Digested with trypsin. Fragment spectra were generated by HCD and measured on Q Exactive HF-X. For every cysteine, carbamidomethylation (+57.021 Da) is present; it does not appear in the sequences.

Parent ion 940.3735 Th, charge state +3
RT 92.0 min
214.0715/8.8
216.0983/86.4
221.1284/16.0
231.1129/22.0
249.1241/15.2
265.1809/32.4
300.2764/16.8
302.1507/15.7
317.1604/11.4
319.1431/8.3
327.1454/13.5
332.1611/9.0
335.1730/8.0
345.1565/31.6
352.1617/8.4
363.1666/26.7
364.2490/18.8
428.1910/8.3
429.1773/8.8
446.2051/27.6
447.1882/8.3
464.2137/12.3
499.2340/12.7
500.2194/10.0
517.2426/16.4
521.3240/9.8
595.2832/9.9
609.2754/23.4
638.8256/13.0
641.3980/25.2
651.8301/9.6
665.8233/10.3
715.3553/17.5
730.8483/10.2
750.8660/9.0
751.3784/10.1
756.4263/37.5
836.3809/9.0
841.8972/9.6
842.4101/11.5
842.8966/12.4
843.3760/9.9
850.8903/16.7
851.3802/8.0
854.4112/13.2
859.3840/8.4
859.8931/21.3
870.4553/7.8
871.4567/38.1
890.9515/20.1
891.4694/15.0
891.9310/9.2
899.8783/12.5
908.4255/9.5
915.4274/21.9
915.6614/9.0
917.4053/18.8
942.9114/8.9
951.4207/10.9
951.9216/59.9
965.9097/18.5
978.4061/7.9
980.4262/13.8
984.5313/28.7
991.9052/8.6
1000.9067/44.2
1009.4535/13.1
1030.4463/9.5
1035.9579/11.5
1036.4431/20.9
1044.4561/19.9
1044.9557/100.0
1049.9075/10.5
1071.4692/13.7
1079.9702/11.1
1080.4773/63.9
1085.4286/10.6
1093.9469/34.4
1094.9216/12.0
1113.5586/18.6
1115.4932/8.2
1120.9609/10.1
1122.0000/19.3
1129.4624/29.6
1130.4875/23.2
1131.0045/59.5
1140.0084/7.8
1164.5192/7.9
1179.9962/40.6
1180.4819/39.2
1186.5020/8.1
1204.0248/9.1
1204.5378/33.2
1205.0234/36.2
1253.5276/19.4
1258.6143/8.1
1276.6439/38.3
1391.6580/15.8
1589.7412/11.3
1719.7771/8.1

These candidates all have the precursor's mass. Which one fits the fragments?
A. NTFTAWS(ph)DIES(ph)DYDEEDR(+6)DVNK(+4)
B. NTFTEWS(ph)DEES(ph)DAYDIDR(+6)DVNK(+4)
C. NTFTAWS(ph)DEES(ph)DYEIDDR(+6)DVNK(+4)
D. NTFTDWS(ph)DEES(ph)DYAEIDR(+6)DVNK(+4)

C

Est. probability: 99%
Peaks accounted for:
216.0983 → b2+
265.1809 → y2+
335.1730 → a3+
345.1565 → b3-H2O+
363.1666 → b3+
364.2490 → y3+
446.2051 → b4-H2O+
447.1882 → b4-NH3+
464.2137 → b4+
517.2426 → b5-H2O+
638.8256 → y10++
641.3980 → y5+
730.8483 → y12-H3PO4++
756.4263 → y6+
859.8931 → y14-H3PO4++
871.4567 → y7+
899.8783 → y14-H2O++
917.4053 → y15-H3PO4++
984.5313 → y8+
1000.9067 → y16-H3PO4++
1093.9469 → y17-H3PO4++
1129.4624 → y18-H3PO4++
1179.9962 → y19-H3PO4++
1253.5276 → y20-H3PO4++
1276.6439 → y10+
1391.6580 → y11+
1589.7412 → y13-H3PO4+